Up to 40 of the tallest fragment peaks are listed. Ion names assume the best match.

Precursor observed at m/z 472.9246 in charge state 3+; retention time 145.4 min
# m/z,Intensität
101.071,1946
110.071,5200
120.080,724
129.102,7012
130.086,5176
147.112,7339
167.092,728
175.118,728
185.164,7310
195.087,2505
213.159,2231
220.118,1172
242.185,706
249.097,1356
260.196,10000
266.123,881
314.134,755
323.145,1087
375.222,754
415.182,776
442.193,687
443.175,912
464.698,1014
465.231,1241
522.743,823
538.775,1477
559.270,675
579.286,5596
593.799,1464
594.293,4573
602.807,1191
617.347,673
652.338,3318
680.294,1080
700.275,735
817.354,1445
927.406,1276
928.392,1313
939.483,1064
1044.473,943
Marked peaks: 101.071 is Imm-Q, 110.071 is Imm-H, 129.102 is y1-H2O, 130.086 is y1-NH3, 147.112 is y1, 167.092 is int HG-CO, 185.164 is a2, 195.087 is int HG, 213.159 is b2, 242.185 is y2-H2O, 260.196 is y2, 266.123 is int QH, 323.145 is int QHG, 375.222 is y3, 465.231 is b8++, 538.775 is y9++, 579.286 is b10++, 593.799 is y10-H2O++, 594.293 is y10-NH3++, 602.807 is y10++, 617.347 is y5, 652.338 is y11++, 939.483 is y8
Candidate peptides:
  IVQHGHQEIDIK [0.99]
Chemical formula: C62H101N19O19 | Matched intensity: 82% | Bond coverage: 9 of 11 | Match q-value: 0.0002 | From protein: T-complex protein 1 subunit gamma (bma-cct-3, A0A0K0IYP4) | Measured neutral mass: 1415.752 Da

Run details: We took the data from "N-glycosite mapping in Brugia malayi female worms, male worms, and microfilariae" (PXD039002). Species sampled: Brugia malayi. Sample details: material: whole worms; time: adult male; treatment: PNGase F deglycosylation in 18O water; extract: total tryptic peptides (no enrichment). enzyme=trypsin. The spectra were recorded on Q Exactive.